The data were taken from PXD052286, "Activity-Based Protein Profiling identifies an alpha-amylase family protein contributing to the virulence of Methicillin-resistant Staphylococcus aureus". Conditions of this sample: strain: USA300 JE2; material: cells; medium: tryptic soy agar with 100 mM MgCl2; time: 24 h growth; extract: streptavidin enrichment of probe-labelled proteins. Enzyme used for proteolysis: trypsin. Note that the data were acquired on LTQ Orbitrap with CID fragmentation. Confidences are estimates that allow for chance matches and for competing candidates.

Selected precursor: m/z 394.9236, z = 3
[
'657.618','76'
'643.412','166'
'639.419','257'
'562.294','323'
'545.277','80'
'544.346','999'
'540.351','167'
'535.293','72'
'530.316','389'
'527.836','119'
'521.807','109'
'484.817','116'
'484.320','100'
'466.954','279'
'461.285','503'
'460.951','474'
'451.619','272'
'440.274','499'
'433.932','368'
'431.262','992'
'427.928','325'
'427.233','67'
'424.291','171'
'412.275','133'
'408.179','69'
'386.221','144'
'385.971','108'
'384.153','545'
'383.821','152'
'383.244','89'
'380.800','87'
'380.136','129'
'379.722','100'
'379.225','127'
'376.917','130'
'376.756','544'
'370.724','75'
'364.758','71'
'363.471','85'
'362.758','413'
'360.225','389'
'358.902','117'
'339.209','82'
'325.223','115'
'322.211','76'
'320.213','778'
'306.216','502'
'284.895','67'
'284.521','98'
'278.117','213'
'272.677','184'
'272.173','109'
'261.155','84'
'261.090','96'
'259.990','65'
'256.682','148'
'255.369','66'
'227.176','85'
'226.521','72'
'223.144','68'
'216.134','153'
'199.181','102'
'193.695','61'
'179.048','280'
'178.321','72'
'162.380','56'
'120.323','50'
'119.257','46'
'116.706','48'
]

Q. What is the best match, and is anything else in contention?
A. SKKPVVLAVNK, near certain, 99%

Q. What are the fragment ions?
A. 216.134 -> b2+, 261.155 -> y2+, 272.677 -> y5++, 320.213 -> b6++, 322.211 -> y6++, 325.223 -> internal KPV, 360.225 -> y3+, 376.756 -> b7++, 412.275 -> b8++, 424.291 -> internal KPVV, 431.262 -> y4+, 484.320 -> y9++, 484.817 -> y9++ isotope, 540.351 -> b5+, 544.346 -> y5+, 639.419 -> b6+, 643.412 -> y6+

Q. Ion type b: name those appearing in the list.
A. b2, b5, b6, b7 and b8.